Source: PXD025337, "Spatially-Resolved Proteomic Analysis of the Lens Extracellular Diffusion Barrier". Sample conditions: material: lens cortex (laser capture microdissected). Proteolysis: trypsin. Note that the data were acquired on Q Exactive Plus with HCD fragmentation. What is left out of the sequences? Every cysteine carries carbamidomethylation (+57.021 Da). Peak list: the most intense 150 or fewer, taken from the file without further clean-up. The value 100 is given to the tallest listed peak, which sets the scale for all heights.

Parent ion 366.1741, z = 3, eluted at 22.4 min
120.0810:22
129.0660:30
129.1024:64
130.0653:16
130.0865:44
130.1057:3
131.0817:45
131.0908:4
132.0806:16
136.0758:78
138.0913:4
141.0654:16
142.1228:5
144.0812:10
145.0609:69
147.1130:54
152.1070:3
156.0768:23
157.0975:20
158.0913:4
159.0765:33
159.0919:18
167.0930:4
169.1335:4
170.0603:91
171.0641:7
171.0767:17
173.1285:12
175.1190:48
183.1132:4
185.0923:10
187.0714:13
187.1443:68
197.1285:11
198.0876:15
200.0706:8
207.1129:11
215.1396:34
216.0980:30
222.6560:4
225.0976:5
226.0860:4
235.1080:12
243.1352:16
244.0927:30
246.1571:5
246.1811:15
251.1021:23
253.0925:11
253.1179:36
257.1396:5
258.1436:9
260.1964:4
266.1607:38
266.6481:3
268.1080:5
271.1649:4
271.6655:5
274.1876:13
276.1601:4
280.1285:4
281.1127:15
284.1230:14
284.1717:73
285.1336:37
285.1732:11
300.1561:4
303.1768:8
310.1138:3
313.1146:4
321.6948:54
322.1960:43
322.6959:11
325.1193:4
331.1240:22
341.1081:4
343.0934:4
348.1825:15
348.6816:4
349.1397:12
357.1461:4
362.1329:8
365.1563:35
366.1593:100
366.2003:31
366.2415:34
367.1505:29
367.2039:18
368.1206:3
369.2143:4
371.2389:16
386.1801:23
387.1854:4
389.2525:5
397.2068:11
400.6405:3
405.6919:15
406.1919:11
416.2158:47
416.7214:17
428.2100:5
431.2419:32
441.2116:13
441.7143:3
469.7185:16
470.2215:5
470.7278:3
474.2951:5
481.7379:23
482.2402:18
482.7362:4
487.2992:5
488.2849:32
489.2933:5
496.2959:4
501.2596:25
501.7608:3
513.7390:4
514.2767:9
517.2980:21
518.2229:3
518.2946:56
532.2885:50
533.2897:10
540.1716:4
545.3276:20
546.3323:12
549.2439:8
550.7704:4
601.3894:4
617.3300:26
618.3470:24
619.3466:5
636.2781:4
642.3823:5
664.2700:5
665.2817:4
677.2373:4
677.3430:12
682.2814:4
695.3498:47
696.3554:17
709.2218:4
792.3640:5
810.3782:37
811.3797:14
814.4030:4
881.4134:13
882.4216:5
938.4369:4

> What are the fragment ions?
136.0758: Y immonium, 284.1717: y2, 129.1024: y1-18, 147.1130: y1, 532.2885: y4, 695.3498: y5, 131.0817: a2, 130.0865: y1-17, 266.1607: y2-18, 810.3782: y6, 159.0765: b2, 431.2419: y3, 244.0927: int GAN(deam), 216.0980: b3, 386.1801: int TFH, 331.1240: int SGAN(deam), 120.0810: F immonium, 696.3554: y5 isotope, 141.0654: b2-18, 469.7185: y8(2+), 348.1825: y5(2+), 405.6919: y6(2+), 198.0876: b3-18, 811.3797: y6 isotope, 881.4134: y7, 441.2116: y7(2+), 677.3430: y5-18, 285.1732: y2 isotope, 406.1919: y6(2+) isotope, 533.2897: y4 isotope, 514.2767: y4-18, 549.2439: int YTFH, 792.3640: y6-18, 882.4216: y7 isotope, 470.2215: y8(2+) isotope, 348.6816: y5(2+) isotope, 938.4369: y8, 387.1854: int TFH isotope, 131.0908: y1-17 isotope, 470.7278: y8(2+) 2nd isotope, 266.6481: y4(2+), 130.1057: y1-18 isotope, 441.7143: y7(2+) isotope

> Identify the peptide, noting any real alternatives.
ASGAN(deam)YTFHK
P(correct): 0.99
Runners-up: none found

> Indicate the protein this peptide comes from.
Drebrin-like protein (DBNL, A6H7G2), residues 135 to 144.

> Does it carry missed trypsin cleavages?
None present.